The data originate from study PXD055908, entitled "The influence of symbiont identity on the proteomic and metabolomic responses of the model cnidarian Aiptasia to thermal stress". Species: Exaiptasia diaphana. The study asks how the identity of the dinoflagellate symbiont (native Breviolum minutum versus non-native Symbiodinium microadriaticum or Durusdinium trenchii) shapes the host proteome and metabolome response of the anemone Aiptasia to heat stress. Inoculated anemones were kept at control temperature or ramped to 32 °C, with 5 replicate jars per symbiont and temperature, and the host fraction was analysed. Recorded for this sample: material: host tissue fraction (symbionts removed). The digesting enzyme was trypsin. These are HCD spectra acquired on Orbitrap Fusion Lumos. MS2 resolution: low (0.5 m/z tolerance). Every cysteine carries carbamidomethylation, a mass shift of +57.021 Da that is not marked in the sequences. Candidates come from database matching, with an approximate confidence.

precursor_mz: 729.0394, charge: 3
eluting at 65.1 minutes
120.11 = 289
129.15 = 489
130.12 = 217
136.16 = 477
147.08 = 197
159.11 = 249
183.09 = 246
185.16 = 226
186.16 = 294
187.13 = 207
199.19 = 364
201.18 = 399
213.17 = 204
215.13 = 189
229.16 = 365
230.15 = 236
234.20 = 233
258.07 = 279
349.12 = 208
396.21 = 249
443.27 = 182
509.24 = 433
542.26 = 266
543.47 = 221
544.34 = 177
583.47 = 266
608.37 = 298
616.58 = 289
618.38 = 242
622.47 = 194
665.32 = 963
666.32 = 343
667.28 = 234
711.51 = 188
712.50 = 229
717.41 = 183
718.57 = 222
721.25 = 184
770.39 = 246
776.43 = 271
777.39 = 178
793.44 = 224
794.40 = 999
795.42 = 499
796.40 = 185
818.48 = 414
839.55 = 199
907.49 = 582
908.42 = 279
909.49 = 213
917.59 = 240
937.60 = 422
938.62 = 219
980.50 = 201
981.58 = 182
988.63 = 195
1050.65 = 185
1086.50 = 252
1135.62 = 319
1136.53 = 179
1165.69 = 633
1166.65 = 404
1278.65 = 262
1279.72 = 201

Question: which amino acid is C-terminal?
Lysine, i.e. K.

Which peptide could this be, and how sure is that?
1. GKPLPESEVIDIIEGVCDSK: very strong

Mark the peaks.
- 147.08: y1
- 234.20: y2
- 349.12: y3
- 509.24: y4
- 608.37: y5
- 665.32: y6
- 794.40: y7
- 907.49: y8
- 1135.62: y10
- 186.16: b2
- 396.21: b4
- 622.47: b6
- 937.60: b9
- 1050.65: b10
- 1165.69: b11
- 583.47: b11 2+
- 1278.65: b12
- 129.15: y1-H2O
- 776.43: y7-H2O
- 666.32: y6 13C
- 795.42: y7 13C
- 908.42: y8 13C
- 938.62: b9 13C
- 1136.53: y10 13C
- 1166.65: b11 13C
- 1279.72: b12 13C

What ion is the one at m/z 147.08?
Assignment for m/z 147.08: y1, i.e. the last residue (K), charge 1+.

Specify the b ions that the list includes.
b2, b4, b6, b9, b10, b11 and b12.

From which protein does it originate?
DUF3456 domain-containing protein (A0A913X847), residues 73 to 92.